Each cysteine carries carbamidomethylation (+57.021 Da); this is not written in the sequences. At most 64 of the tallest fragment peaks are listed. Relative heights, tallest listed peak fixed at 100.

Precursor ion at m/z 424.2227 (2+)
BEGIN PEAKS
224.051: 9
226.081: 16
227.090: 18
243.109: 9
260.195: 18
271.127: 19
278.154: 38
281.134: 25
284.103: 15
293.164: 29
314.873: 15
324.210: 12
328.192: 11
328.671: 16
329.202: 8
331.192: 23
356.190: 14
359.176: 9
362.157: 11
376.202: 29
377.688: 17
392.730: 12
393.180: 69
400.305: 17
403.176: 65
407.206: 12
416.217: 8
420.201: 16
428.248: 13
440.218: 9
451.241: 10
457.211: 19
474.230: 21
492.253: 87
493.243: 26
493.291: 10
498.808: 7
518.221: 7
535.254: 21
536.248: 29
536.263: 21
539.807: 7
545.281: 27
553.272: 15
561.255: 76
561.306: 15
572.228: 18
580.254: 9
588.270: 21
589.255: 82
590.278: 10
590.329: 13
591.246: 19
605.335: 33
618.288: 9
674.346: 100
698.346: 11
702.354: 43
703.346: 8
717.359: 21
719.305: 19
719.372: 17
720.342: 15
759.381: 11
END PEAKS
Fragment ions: y4 492.253; y3 393.180; y2 278.154; y5 605.335; b2-NH3 226.081; b5-NH3 553.272; b3 356.190; b2 243.109
Possible peptides:
#1 NQLVDMK 90%
Modified residues: none | Mass error: +4.6 ppm | Explained intensity: 19% | Backbone bonds with an ion: 4 of 6 | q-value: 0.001 | Measured neutral mass: 846.431 Da

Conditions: The sample was sourced from Ovis aries. Protease: trypsin. Measured on timsTOF Pro.